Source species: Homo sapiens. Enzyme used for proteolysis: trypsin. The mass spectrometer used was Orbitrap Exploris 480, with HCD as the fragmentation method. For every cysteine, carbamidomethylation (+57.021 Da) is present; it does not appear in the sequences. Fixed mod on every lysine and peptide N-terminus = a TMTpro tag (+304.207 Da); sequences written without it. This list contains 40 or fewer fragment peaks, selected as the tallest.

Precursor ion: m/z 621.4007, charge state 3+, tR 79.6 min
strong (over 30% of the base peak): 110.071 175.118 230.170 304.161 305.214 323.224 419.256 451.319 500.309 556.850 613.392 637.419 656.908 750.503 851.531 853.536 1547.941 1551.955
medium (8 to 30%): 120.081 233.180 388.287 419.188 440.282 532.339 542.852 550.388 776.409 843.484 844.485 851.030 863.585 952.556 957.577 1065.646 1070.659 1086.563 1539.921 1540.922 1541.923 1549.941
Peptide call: M[Dioxidation]VKIVTVK
P(correct): 0.90
Elemental formula: C66[13C]21H155N13[15N]6O21S | Precursor mass error: -4.8 ppm | Intensity explained: 26% | From protein: Phosphoglucomutase-1 (PGM1, P36871) | Position in protein: 1-8 | Measured neutral mass: 1861.180 Da | Order not fixed by the main ion series: M1-K3, V5-T6
Annotated peaks:
- y(1), 451.319
- b(3)²⁺, 500.309
- b(4)²⁺, 556.850
- y(4), 750.503
- whole tag, 305.214
- b(6)²⁺, 656.908
- y(2), 550.388
- y(5), 863.585